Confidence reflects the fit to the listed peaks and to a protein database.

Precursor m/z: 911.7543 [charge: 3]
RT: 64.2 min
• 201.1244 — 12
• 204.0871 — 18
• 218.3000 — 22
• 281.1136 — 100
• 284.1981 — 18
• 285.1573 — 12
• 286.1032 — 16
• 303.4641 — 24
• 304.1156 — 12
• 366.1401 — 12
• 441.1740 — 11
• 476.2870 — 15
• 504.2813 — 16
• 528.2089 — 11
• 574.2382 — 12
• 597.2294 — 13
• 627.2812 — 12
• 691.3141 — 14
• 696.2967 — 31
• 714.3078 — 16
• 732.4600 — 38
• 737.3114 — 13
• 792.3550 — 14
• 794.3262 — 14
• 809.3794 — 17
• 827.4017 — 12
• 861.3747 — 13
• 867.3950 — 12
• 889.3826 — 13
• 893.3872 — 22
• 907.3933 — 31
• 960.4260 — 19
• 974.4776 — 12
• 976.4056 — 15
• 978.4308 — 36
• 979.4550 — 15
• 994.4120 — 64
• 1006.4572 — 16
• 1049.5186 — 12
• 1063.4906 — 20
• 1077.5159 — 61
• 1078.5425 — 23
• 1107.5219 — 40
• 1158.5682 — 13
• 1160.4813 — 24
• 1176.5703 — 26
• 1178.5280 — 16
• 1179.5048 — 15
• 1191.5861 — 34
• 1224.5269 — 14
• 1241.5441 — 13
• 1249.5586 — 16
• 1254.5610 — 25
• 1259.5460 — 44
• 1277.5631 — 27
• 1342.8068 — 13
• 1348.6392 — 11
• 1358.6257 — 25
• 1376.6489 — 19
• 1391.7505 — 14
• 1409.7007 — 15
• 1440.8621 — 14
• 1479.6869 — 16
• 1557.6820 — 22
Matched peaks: 281.1136 is y2 | 691.3141 is y6 | 792.3550 is y7 | 907.3933 is y8 | 994.4120 is y9 | 1254.5610 is y11 | 1557.6820 is y14 | 284.1981 is b3 | 504.2813 is b5 | 978.4308 is b9 | 1077.5159 is b10 | 1176.5703 is b11 | 1479.6869 is b14 | 889.3826 is y8-H2O | 976.4056 is y9-H2O | 960.4260 is b9-H2O | 1158.5682 is b11-H2O | 476.2870 is a5 | 1049.5186 is a10 | 286.1032 is STD-H2O internal | 304.1156 is STD internal | 441.1740 is SDTH internal
Proposed peptide: GILGYTDEEVVSTDFLSDTHSSVFD
Est. probability: 0.90
Modifications: none | Theoretical neutral mass: 2732.2341 Da | Mass error: +2.5 ppm | Matched intensity: 42% | Bond coverage: 11 of 24 | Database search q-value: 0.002 | Source protein: Glyceraldehyde-3-phosphate dehydrogenase 2 (Gapdh2, P07487) | Protein's organism: Drosophila melanogaster | Neutral mass: 2732.241 Da

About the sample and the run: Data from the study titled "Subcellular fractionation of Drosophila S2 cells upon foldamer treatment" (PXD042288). The analysed material came from Drosophila melanogaster. The study examines how synthetic foldamers that mimic double-stranded DNA affect the chromatin-bound proteome, with a focus on interference with the origin recognition complex. Drosophila cells were grown with 10 µM foldamer or without foldamer for 48 h, then separated into subcellular fractions for proteomic comparison. Cells were separated with a subcellular protein fractionation kit with an adapted MNase step, then digested by iST with SP3. Peptides were run on nanoLC C18 with a 50-min gradient and DDA on a Q Exactive HF or Orbitrap Exploris 480. Sample details: material: cultured cells; medium: Schneider's Drosophila medium; time: 48 h. The proteins underwent trypsin digestion. These are HCD spectra acquired on Q Exactive HF.